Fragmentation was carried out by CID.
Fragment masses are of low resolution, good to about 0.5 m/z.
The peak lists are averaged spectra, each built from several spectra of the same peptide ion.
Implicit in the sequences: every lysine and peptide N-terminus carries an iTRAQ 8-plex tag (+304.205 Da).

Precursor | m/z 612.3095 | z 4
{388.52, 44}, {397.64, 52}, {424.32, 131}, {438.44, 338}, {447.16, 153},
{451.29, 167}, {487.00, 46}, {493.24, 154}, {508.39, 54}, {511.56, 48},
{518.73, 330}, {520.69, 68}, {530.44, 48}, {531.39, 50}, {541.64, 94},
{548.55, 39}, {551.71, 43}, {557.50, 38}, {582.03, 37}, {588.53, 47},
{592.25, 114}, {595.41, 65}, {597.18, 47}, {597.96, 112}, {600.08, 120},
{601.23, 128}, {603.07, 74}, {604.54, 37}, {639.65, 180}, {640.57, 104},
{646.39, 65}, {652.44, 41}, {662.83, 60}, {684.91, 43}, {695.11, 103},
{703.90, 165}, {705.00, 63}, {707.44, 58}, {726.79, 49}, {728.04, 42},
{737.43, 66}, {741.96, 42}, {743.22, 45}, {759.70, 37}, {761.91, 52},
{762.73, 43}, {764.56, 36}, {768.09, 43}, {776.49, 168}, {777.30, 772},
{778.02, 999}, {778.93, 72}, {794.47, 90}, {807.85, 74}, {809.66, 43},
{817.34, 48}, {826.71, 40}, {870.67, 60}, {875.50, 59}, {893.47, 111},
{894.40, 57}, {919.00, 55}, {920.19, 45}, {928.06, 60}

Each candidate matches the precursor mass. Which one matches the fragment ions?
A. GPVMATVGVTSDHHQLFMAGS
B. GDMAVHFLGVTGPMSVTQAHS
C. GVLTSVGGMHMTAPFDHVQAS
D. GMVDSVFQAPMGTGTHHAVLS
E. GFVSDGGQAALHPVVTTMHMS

Answer: D

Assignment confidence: 0.99
Ion assignments: 493.24 b2, 518.73 y15^3+, 592.25 b3, 639.65 y13^2+, 703.90 y14^2+, 707.44 b4, 776.49 b5-18, 777.30 y15^2+, 794.47 b5, 893.47 b6, 894.40 b6 isotope